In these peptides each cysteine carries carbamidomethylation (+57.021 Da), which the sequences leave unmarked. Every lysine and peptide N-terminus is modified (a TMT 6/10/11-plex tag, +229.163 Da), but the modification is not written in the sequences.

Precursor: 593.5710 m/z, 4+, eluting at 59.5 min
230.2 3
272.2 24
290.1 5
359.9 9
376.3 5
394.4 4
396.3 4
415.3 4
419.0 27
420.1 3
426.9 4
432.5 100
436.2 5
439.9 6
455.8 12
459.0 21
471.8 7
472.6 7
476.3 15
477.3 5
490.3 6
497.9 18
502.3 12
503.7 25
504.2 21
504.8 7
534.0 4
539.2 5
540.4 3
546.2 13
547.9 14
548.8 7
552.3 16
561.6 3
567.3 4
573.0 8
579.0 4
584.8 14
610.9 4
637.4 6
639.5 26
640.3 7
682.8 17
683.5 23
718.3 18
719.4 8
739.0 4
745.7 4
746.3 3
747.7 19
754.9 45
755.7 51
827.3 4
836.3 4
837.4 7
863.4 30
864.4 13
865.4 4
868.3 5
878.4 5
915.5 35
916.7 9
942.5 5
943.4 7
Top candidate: FVIECESGKPEM[Oxidation]NK [99%]
Elemental formula: C95[13C]12H174N21[15N]3O31S2; Share of listed intensity explained: 45%; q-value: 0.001; Protein match: Acetohydroxy-acid reductoisomerase (ilvC, B1X3L2); Protein positions: 291-304; Residues the ladder does not order: F1-V2, I3-E4, G8-K9, P10-E11
What each peak is:
- 359.9: b4++
- 376.3: y1+
- 432.5: y5++
- 455.8: y8+++
- 476.3: b2+
- 477.3: b2+ 13C
- 490.3: y2+
- 547.9: b7++
- 552.3: y10+++
- 637.4: y3+
- 639.5: y7++
- 682.8: y8++
- 718.3: b4+
- 719.4: b4+ 13C
- 747.7: y9++
- 754.9: b9++
- 863.4: y5+
- 864.4: y5+ 13C
- 878.4: b5+

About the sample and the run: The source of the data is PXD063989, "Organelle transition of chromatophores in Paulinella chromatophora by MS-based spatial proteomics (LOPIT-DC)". Species: Paulinella chromatophora. Spatial proteomics (LOPIT-DC) of the amoeba Paulinella chromatophora to map protein localisation, including the recently acquired photosynthetic chromatophore organelle. Four independent cultures were lysed and fractionated by differential ultracentrifugation into 10 fractions plus whole cell lysate, which were TMT-labelled and pooled per replicate. Recorded for this sample: material: cells; channels: 10 differential centrifugation fractions plus whole cell lysate. The sample was digested using trypsin. The peptide ions were fragmented by CID; the mass spectrometer was Orbitrap Fusion Lumos. Low-resolution MS/MS; allow 0.5 m/z on fragment masses.